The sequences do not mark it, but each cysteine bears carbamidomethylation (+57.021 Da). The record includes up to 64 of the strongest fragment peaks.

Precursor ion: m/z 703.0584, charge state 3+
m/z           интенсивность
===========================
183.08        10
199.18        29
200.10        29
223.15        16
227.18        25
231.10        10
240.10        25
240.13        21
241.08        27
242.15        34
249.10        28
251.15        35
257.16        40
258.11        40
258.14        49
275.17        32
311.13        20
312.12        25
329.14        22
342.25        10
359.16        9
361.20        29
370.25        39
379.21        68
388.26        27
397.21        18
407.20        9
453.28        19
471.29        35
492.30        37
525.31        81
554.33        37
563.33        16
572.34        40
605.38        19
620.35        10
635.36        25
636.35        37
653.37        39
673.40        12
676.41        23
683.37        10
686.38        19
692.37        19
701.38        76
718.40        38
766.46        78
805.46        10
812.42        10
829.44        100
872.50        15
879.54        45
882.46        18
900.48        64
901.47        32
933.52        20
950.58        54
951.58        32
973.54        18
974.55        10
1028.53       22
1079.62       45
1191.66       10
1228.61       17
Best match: KGALTTEQAQEALLQHLQK
Reliability: 99%
Formula: C91H155N27O30
Theoretical neutral mass: 2106.1433 Da
Precursor mass error: +4.8 ppm
Share of listed intensity explained: 75%
Bond coverage: 15 of 18
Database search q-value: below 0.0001
Source protein: MIF4G domain-containing protein (LMXM_10_1080, E9ANB8)
Location: 518-536
Precursor neutral mass: 2106.153 Da
Interpreted peaks: 199.18 -> LL-CO internal, 200.10 -> QA internal, 223.15 -> HL-CO internal, 227.18 -> LL internal, 231.10 -> TE internal, 240.10 -> EQ-H2O internal, 240.13 -> b3-NH3, 242.15 -> LQ internal, 251.15 -> HL internal, 257.16 -> b3, 258.11 -> EQ internal, 258.14 -> y2-NH3, 275.17 -> y2, 311.13 -> EQA-H2O internal, 329.14 -> EQA internal, 342.25 -> a4, 359.16 -> TEQ internal, 370.25 -> b4, 379.21 -> LQH internal, 388.26 -> y3, 453.28 -> b5-H2O, 471.29 -> b5, 492.30 -> LLQH internal, 525.31 -> y4, 554.33 -> b6-H2O, 572.34 -> b6, 636.35 -> y5-NH3, 653.37 -> y5, 683.37 -> b7-H2O, 701.38 -> b7, 766.46 -> y6, 812.42 -> b8-NH3, 829.44 -> b8, 879.54 -> y7, 882.46 -> b9-H2O, 900.48 -> b9, 950.58 -> y8, 1028.53 -> b10, 1079.62 -> y9, 1228.61 -> b12

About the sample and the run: The sample derives from Leishmania mexicana MHOM/GT/2001/U1103. Promastigotes extracted with 1% octylglucoside, then 1M NaCl; flagellar skeletons purified by sucrose gradient centrifugation; FASP tryptic digestion; LC-MS/MS on Q Exactive; label-free quantitation (SINQ). Recorded for this sample: strain: MHOM/GT/2001/U1103 Cas9 T7; material: flagellar skeletons (axonemes) of promastigotes; genotype: parental (Cas9 T7); extract: detergent- and salt-insoluble flagellar skeleton fraction. Enzyme used for proteolysis: trypsin. Setup: Q Exactive, HCD.